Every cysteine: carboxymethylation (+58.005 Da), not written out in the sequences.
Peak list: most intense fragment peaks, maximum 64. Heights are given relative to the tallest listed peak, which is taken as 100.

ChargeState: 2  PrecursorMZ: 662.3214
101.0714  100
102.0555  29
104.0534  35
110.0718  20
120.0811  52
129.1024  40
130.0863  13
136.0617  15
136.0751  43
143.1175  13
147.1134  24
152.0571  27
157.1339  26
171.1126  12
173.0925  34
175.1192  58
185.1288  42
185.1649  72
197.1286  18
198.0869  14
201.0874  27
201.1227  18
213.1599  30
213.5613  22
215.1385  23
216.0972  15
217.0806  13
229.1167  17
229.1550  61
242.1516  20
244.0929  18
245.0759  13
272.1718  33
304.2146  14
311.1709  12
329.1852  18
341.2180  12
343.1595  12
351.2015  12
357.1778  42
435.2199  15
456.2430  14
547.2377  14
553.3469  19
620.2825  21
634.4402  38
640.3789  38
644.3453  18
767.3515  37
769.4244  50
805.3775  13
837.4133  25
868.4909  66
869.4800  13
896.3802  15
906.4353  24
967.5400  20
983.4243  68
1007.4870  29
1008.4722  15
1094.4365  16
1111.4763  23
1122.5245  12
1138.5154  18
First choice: VLQSEFCNAVR
Match probability: 0.99
Other candidates: none
Modifications: only the fixed ones | Formula: C56H90N16O19S | Monoisotopic mass: 1322.6289 Da | Mass error: -0.5 ppm | Matched intensity: 30% | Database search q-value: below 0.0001 | Neutral mass: 1322.628 Da | Residues whose order the peaks leave open: V1-L2, S4-E5, C7-V10
Peaks accounted for: immonium Q at 101.0714, a(2) at 185.1649, y(8) at 983.4243, y(1) at 175.1192, immonium F at 120.0811, y(6) at 767.3515, b(2) at 213.1599, immonium E at 102.0555, y(9) at 1111.4763, y(5) at 620.2825, y(9)-18(2+) at 547.2377, b(3) at 341.2180
Probable co-eluting peptide: LDQVVESPAIPR, 2+, precursor 662.37. Ions: b(2) at 229.1167, y(2) at 272.1718, b(3) at 357.1778, b(4) at 456.2430, y(5) at 553.3469, y(6) at 640.3789, y(7) at 769.4244, y(8) at 868.4909

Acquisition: Species listed for the study: Callithrix jacchus and Mus musculus. Experimental condition: health: normal; time: adult; extract: postsynaptic density fraction. The peptides come from proteins digested with trypsin. The mass spectrometer used was Q Exactive HF-X, with HCD as the fragmentation method.